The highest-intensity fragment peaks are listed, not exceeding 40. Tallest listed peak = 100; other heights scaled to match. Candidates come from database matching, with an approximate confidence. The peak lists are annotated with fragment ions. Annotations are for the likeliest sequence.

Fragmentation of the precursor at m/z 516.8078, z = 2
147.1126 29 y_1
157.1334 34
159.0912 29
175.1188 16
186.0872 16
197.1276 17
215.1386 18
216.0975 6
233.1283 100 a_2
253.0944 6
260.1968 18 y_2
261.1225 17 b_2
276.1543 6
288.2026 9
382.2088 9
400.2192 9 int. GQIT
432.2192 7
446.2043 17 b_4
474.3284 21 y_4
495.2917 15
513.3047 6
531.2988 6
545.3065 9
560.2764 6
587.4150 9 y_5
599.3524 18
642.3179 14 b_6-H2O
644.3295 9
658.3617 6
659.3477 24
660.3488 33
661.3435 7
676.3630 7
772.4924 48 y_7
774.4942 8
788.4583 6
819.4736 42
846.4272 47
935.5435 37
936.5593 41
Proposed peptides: {"PYGQITLLK": "99%"}
Calculated monoisotopic mass: 1031.6015 Da
Mass error: -0.5 ppm
Explained intensity: 36%
Bonds covered: 5 of 8
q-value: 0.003
From protein: Hydroxymethylbilane synthase (hemC, Q6MHU0)
Organism: Bdellovibrio bacteriovorus

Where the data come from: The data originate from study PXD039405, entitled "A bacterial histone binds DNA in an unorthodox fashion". The study tests whether the histone-fold protein Bd0055 is an abundant chromatin component in the predatory bacterium Bdellovibrio bacteriovorus. Label-free proteomics was done on whole cell extracts of attack-phase cells and on sucrose-gradient fractions (soluble top fraction versus nucleoid fraction) to measure protein abundance and nucleoid enrichment. This deposit holds whole cell extract runs and top-fraction runs, each in duplicate. Sample details: organism: Bdellovibrio bacteriovorus; material: cells; extract: whole cell extract; method: Q Exactive, HCD, 120 min gradient. Protease used: trypsin. Fragmentation technique: HCD.